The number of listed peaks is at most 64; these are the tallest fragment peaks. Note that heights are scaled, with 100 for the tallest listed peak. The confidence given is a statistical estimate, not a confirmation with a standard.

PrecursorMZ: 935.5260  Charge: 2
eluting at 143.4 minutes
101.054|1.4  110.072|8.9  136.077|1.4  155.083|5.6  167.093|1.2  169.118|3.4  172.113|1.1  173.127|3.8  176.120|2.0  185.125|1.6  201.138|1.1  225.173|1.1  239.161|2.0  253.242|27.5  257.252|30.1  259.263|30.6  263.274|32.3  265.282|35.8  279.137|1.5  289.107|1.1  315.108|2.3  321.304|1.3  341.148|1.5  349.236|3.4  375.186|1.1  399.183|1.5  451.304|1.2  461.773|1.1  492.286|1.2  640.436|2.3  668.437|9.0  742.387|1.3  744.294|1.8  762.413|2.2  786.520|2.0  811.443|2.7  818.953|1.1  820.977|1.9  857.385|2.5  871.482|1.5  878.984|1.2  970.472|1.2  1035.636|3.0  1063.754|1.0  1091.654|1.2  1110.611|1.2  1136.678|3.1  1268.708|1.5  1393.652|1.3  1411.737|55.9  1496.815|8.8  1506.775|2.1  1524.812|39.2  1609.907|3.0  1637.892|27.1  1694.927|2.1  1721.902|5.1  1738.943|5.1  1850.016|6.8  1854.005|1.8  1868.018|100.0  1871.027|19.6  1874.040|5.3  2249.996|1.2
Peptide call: (tmtpro)-LLHPGVNTC(cam)DIITL
Estimated confidence: 95%
Competing matches: none found
Modifications: a TMTpro tag on the N-terminus and carbamidomethylation on C9 | Molecular formula: C77[13C]7H141N19[15N]2O24S | Precursor error: +1.1 ppm | Matched intensity: 32% | Backbone bonds with an ion: 7 of 13 | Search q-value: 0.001 | Observed mass: 1869.037 Da | Residues whose order the peaks leave open: L1-H3, P4-N7, C9-D10
Annotation: 110.072 imm H, 640.436 a3, 668.437 b3, 1035.636 b7, 1136.678 b8, 1411.737 b10, 1496.815 a11, 1524.812 b11, 1609.907 a12, 1637.892 b12, 1721.902 b13-NH3, 1738.943 b13

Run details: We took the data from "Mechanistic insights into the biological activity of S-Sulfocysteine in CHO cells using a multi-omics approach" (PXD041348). Origin (species): Cricetulus griseus. Proteolysis was carried out with trypsin. Recorded on timsTOF Pro.